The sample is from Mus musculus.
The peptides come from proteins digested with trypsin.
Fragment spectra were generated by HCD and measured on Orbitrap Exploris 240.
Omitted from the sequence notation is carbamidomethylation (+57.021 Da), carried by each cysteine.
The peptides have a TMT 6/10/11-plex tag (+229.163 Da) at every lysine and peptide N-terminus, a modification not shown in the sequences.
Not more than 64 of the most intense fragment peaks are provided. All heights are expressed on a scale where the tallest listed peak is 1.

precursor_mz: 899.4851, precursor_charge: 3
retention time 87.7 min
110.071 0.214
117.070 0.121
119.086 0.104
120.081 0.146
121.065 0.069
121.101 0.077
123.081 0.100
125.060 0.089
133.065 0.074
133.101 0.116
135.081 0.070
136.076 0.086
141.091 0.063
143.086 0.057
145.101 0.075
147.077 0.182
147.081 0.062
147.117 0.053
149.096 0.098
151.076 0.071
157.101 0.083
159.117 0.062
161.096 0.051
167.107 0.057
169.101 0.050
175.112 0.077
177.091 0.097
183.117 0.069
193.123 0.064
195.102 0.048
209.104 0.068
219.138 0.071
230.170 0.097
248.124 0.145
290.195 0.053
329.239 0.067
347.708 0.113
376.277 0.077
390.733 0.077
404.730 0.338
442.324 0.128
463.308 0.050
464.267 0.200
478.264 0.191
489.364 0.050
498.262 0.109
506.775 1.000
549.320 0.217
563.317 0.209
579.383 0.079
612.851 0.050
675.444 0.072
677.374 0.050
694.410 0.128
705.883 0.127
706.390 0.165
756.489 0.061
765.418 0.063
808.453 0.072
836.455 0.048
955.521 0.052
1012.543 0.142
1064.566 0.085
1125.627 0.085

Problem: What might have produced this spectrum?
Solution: VIHDNFGIVEGLMTTVHAITATQ
Est. probability: 0.99

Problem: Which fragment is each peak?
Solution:
immonium H: 110.07
immonium F: 120.08
y1: 147.08
internal HA: 209.10
cleaved tag: 230.17
y2: 248.12
b3^2: 290.20
b1: 329.24
b4^2: 347.71
b5^2: 404.73
b2: 442.32
b6^2: 478.26
b7-NH3^2: 498.26
b7^2: 506.78
b8^2: 563.32
b3: 579.38
b9^2: 612.85
b10^2: 677.37
b4: 694.41
b11^2: 705.88
b11^2 M+1: 706.39
b5: 808.45
b6: 955.52
b7: 1012.54
b8: 1125.63

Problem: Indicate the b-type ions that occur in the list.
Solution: b1, b2, b3, b4, b5, b6, b7, b8, b9, b10 and b11.

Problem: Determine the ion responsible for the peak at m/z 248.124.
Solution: Ion: y2. m/z: 248.124. Corresponds to the last 2 residues (TQ), charge 1+.

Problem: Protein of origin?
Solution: Glyceraldehyde-3-phosphate dehydrogenase (Gapdh, P16858), residues 161 to 183 (other genes whose proteins hold it: 2).

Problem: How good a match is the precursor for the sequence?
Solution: The mass error is +4.8 ppm, as the calculated m/z is 899.4808.